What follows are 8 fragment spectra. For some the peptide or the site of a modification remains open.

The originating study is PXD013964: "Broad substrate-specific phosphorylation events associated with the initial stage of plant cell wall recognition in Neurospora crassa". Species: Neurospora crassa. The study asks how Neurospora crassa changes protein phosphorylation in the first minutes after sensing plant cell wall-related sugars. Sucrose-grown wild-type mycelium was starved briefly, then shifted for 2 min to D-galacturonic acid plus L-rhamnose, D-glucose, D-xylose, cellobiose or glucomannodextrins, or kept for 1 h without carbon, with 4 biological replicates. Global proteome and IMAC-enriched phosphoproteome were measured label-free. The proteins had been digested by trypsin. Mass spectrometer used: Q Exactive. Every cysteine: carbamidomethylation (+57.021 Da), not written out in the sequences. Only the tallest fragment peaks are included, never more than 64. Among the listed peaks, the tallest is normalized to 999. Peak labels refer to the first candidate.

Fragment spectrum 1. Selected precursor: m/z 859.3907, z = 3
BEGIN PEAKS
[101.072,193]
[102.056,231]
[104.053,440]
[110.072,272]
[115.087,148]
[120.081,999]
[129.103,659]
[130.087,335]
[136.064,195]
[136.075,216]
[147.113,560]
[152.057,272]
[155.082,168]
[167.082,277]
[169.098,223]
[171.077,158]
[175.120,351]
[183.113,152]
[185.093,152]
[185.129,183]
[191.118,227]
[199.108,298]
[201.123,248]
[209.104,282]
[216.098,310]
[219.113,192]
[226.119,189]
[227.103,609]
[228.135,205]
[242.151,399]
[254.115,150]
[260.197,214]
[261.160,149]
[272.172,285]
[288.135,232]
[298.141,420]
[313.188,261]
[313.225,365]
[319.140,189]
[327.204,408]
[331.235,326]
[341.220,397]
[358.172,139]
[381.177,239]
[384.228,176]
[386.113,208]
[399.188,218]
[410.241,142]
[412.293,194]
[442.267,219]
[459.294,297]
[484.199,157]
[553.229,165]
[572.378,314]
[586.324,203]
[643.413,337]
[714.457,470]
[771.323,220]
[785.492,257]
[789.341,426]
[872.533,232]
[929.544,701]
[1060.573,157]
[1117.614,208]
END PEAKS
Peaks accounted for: y(1) +K at 147.113; y(2) +L at 260.197; y(3) +A at 331.235; y(4) +Q at 459.294; y(5) +L at 572.378; y(6) +A at 643.413; y(7) +A at 714.457; y(8) +A at 785.492; y(9) +S at 872.533; y(10) +G at 929.544; y(11) +M at 1060.573; y(12) +G at 1117.614; b(2) +AF at 219.113; b(3) +S(+79.97) at 386.113; y(1)-H2O at 129.103; y(1)-NH3 at 130.087; y(3)-H2O at 313.225; y(4)-NH3 at 442.267; b(3)-H3PO4 at 288.135; b(8)-H3PO4 at 789.341; a(2) at 191.118; internal-PS-H2O at 167.082; internal-PS at 185.093; internal-AL at 185.129; internal-TP at 199.108; internal-GSA at 216.098; internal-PE at 227.103; internal-LQ at 242.151; internal-PEA at 298.141; internal-ALQ at 313.188; internal-AAAL at 327.204; internal-AALQ at 384.228; internal-TPEA at 399.188; Q immonium at 101.072; E immonium at 102.056; M immonium at 104.053; F immonium at 120.081
Proposed peptides:
#1 AFS(+79.97)PSSETPEATSSGMGSAAALQALK - leaning
#2 AFSPSSET(+79.97)PEATSSGMGSAAALQALK - doubtful
The peaks do not settle the modification site.

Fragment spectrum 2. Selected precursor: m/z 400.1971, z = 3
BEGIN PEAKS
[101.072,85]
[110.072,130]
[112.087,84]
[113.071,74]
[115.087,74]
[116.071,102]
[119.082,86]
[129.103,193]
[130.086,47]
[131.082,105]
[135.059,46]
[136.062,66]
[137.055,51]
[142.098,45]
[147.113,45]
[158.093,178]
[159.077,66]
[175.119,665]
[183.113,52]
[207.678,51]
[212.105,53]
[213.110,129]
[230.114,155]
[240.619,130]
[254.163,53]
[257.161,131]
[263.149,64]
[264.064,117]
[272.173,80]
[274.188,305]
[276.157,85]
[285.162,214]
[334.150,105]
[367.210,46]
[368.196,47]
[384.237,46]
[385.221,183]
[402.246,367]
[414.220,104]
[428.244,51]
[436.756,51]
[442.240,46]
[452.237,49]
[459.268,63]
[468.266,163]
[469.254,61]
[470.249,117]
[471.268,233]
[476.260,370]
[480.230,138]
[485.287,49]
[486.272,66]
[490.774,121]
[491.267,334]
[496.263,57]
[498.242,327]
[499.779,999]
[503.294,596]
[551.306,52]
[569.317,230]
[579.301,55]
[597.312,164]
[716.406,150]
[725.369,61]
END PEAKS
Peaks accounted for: y(1) +R at 175.119; y(2) +V at 274.188; y(3) +Q at 402.246; y(4) +T at 503.294; y(7) +GGV at 716.406; y(8) 2+ +R at 436.756; b(2) +TG at 159.077; y(1)-NH3 at 158.093; y(2)-NH3 at 257.161; y(3)-H2O at 384.237; y(3)-NH3 at 385.221; y(4)-H2O at 485.287; y(4)-NH3 at 486.272; y(8)-NH3 2+ at 428.244; y(9)-H3PO4 2+ at 471.268; y(10)-H3PO4 2+ at 499.779; b(6)-H3PO4 at 498.242; b(7)-H3PO4 at 597.312; a(2) at 131.082; internal-TQ-H2O at 212.105; internal-TQ at 230.114; Q immonium at 101.072; R-NH3 immonium at 112.087
Proposed peptides:
#1 TGS(+79.97)RGGVTQVR at M+1 - confident
Molecular formula: C44H81N18O19P
Monoisotopic mass: 1196.5663 Da
Matched intensity: 55%
Residues the ladder does not order: T1-G2, G5-V7

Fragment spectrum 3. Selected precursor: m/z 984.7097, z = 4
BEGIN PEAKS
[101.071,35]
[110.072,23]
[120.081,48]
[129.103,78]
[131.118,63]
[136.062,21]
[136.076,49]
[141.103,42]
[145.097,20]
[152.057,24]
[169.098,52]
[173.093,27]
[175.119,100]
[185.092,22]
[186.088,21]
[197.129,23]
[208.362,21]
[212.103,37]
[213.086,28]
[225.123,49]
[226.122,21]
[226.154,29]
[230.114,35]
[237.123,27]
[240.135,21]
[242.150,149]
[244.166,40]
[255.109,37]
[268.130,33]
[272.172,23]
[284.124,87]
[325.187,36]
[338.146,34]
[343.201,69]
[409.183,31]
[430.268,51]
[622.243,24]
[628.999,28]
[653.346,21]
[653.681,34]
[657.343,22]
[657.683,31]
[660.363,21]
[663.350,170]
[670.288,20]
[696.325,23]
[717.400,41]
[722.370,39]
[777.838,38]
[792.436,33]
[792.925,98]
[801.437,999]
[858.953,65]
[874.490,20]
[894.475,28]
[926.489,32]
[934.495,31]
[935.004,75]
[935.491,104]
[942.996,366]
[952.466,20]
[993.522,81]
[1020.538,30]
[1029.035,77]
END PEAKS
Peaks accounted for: y(1) +R at 175.119; y(6) at 722.370; y(11) 2+ at 660.363; y(13) 2+ +GG at 717.400; y(15) 2+ +PA at 801.437; y(16) 2+ +D at 858.953; y(17) 2+ +A at 894.475; y(18) 2+ +P at 942.996; y(18) 3+ at 628.999; y(19) 2+ +T at 993.522; y(20) 2+ +A at 1029.035; b(2) +IQ at 242.150; b(3) +T at 343.201; y(15)-H2O 2+ at 792.436; y(15)-NH3 2+ at 792.925; y(18)-NH3 2+ at 934.495; y(20)-NH3 2+ at 1020.538; b(2)-NH3 at 225.123; b(3)-H2O at 325.187; internal-PA-CO at 141.103; internal-AT-CO at 145.097; internal-PA at 169.098; internal-AT at 173.093; internal-DP-CO at 185.092; internal-GQ at 186.088; internal-QT-H2O at 212.103; internal-DP at 213.086; internal-QT at 230.114; internal-PAD at 284.124; Q immonium at 101.071; H immonium at 110.072; Y immonium at 136.076; y(18)-NH3 2+ M+1 at 935.004
Proposed peptides:
#1 IQTYDNQTQS(+79.97)GTSTSGQATPADPAGGQISLRPAQHNR at M+2 - doubtful
#2 IQTYDNQTQSGTS(+79.97)TSGQATPADPAGGQISLRPAQHNR at M+2 - doubtful
#3 IQTYDNQTQSGTSTS(+79.97)GQATPADPAGGQISLRPAQHNR at M+2 - doubtful
#4 IQTYDNQT(+79.97)QSGTSTSGQATPADPAGGQISLRPAQHNR at M+2 - doubtful
The peaks do not settle the modification site.

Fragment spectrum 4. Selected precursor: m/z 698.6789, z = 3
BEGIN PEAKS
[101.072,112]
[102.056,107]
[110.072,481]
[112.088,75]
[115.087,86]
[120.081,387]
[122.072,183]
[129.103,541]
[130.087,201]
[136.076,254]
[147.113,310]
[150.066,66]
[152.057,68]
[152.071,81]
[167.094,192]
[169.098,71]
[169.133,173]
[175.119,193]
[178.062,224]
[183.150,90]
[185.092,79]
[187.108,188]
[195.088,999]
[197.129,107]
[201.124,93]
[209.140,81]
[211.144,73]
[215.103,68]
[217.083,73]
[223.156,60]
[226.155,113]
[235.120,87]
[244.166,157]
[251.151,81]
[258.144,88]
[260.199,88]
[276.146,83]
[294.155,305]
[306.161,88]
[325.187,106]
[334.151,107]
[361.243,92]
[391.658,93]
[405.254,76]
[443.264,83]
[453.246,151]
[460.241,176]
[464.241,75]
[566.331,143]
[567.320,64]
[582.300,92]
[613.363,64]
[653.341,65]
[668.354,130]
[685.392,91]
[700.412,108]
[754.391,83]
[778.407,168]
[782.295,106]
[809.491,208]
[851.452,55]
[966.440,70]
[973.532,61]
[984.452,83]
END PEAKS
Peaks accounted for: y(1) +K at 147.113; y(2) +I at 260.199; y(3) +T at 361.243; b(2) +GH at 195.088; b(3) +V at 294.155; y(1)-H2O at 129.103; y(1)-NH3 at 130.087; y(15)-H3PO4 2+ at 851.452; b(3)-H2O at 276.146; a(2) at 167.094; Q immonium at 101.072; E immonium at 102.056; H immonium at 110.072; R-NH3 immonium at 112.088; F immonium at 120.081
Proposed peptides:
#1 GHVFGEEQRPGT(+79.97)PLFTIK at M+1 - leaning

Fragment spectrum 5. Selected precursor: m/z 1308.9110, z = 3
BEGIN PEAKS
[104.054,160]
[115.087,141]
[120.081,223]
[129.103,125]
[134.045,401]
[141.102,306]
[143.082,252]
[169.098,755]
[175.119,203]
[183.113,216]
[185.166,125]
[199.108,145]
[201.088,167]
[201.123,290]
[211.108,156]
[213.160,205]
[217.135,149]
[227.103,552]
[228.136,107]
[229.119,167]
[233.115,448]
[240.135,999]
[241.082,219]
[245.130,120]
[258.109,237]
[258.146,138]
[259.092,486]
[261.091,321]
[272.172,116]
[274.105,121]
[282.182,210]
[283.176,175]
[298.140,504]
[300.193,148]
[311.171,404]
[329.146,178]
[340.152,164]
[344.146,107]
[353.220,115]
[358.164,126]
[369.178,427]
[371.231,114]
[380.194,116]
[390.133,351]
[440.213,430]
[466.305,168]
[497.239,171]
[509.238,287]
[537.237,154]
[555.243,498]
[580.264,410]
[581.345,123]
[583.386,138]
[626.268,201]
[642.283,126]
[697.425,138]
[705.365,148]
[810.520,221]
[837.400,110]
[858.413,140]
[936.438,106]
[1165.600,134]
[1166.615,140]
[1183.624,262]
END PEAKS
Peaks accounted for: y(1) +D at 134.045; y(2) +V at 233.115; b(2) +LV at 213.160; b(3) +S at 300.193; b(6) +LGL at 583.386; b(7) +N at 697.425; b(8) +L at 810.520; b(11) +DEE at 1183.624; y(3)-H2O at 344.146; b(3)-H2O at 282.182; b(11)-H2O at 1165.600; b(11)-NH3 at 1166.615; a(2) at 185.166; M immonium at 104.054
Proposed peptides:
#1 LVSLGLNLDEEPEAAADAPAAAEGTPAAETGDS(+79.97)AM(+15.99)EEVD at M+2 - doubtful
#2 LVSLGLNLDEEPEAAADAPAAAEGT(+79.97)PAAETGDSAM(+15.99)EEVD at M+2 - doubtful
#3 LVSLGLNLDEEPEAAADAPAAAEGTPAAET(+79.97)GDSAM(+15.99)EEVD at M+2 - doubtful
The peaks do not settle the modification site.

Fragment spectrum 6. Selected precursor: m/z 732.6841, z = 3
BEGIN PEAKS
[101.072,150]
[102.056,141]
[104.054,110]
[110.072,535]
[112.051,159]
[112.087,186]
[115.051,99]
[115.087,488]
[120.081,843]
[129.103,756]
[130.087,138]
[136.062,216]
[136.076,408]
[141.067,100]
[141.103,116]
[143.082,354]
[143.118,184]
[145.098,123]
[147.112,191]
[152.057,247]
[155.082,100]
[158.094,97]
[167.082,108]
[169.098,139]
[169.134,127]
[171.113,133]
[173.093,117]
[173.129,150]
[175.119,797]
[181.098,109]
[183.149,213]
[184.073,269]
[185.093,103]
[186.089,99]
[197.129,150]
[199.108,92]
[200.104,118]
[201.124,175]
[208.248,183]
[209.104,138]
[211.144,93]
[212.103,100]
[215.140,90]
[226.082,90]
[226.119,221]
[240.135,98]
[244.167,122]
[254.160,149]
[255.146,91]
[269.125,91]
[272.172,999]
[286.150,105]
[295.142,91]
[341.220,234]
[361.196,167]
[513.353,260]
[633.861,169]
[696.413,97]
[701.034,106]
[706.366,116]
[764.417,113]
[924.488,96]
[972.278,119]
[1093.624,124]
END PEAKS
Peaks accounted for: y(1) +R at 175.119; y(4) +PLK at 513.353; b(2) +AA at 143.082; b(3) +G at 200.104; y(1)-NH3 at 158.094; y(6)-H3PO4 at 696.413; y(12)-H3PO4 2+ at 706.366; a(2) at 115.087; internal-AGG at 186.089; Q immonium at 101.072; M immonium at 104.054; H immonium at 110.072; R-NH3 immonium at 112.087; Y immonium at 136.076
Proposed peptides:
#1 AAGGGGGGSLGVYQHMNS(+79.97)PLKR at M+2 - leaning

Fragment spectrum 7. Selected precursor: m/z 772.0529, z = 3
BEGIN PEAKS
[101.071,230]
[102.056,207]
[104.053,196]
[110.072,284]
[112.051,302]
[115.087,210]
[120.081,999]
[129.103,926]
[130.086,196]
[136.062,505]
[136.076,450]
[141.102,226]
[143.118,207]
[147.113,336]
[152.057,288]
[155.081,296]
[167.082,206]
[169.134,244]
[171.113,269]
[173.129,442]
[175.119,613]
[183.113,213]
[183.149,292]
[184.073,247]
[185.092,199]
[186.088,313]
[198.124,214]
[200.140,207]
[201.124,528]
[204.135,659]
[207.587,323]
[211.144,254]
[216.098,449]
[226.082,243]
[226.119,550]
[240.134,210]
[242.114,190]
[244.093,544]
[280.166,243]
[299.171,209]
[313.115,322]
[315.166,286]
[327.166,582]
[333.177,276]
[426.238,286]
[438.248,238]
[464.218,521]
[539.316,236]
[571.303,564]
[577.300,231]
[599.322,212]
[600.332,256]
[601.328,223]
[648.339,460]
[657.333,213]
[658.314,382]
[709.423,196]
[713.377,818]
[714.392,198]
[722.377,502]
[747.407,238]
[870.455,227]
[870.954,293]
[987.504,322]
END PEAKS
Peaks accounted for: y(1) +K at 147.113; y(2) +G at 204.135; y(3) +E at 333.177; y(4) +M at 464.218; y(5) +I at 577.300; y(6) +A at 648.339; y(7) +V at 747.407; b(2) +VT at 201.124; y(1)-H2O at 129.103; y(1)-NH3 at 130.086; y(3)-H2O at 315.166; b(2)-H2O at 183.113; b(3)-H2O at 240.134; b(4)-H3PO4 at 327.166; b(5)-H3PO4 at 426.238; b(6)-H3PO4 at 539.316; b(8)-H3PO4 at 709.423; a(2) at 173.129; E immonium at 102.056; M immonium at 104.053
Proposed peptides:
#1 VTGS(+79.97)VIGIDLGTTNSAVAIMEGK at M+1 - doubtful
#2 VTGSVIGIDLGTTNS(+79.97)AVAIMEGK at M+1 - doubtful
#3 VTGSVIGIDLGTT(+79.97)NSAVAIMEGK at M+1 - doubtful
#4 VTGSVIGIDLGT(+79.97)TNSAVAIMEGK at M+1 - doubtful
The peaks do not settle the modification site.

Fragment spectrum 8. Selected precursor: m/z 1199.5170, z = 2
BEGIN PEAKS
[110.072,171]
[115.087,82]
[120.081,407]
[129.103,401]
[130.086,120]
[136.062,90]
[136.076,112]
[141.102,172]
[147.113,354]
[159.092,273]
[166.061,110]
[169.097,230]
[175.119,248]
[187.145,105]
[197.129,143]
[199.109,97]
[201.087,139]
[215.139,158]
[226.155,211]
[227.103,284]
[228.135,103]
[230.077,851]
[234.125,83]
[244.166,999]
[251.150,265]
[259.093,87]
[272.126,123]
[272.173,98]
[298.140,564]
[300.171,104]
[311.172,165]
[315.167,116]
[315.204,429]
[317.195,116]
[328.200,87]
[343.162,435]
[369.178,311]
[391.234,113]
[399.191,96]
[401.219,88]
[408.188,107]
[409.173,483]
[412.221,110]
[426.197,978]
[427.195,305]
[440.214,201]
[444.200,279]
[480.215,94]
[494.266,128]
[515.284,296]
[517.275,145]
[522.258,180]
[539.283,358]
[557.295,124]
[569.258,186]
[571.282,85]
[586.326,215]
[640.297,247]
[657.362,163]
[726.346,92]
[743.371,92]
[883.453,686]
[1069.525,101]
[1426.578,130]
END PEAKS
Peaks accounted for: y(1) +K at 147.113; y(2) +P at 244.166; y(3) +A at 315.204; y(5) +AE at 515.284; y(6) +A at 586.326; y(7) +A at 657.362; y(9) +PE at 883.453; y(11) +GE at 1069.525; b(2) +DN at 230.077; b(3) +L at 343.162; b(5) +TL at 557.295; b(6) +W at 743.371; y(1)-H2O at 129.103; y(1)-NH3 at 130.086; y(2)-H2O at 226.155; b(4)-H2O at 426.197; b(5)-H2O at 539.283; b(6)-NH3 at 726.346; a(3) at 315.167; internal-AP-CO at 141.102; internal-AP at 169.097; internal-LT-CO at 187.145; internal-LT-H2O at 197.129; internal-EP-CO at 199.109; internal-EA at 201.087; internal-LT at 215.139; internal-EP at 227.103; internal-NL at 228.135; internal-EAA at 272.126; internal-PEA at 298.140; internal-LW at 300.171; internal-PEAA at 369.178; internal-TLW at 401.219; internal-PEAAA at 440.214; internal-PEAAAE at 569.258; W immonium at 159.092
Proposed peptides:
#1 DNLTLWTSS(+79.97)DNGEPEAAAEAPK at M+2 - doubtful
#2 DNLTLWTS(+79.97)SDNGEPEAAAEAPK at M+2 - doubtful
#3 DNLTLWTS(+79.97)SDN(+0.98)GEPEAAAEAPK at M+1 - doubtful
#4 DNLTLWT(+79.97)SSDNGEPEAAAEAPK at M+2 - doubtful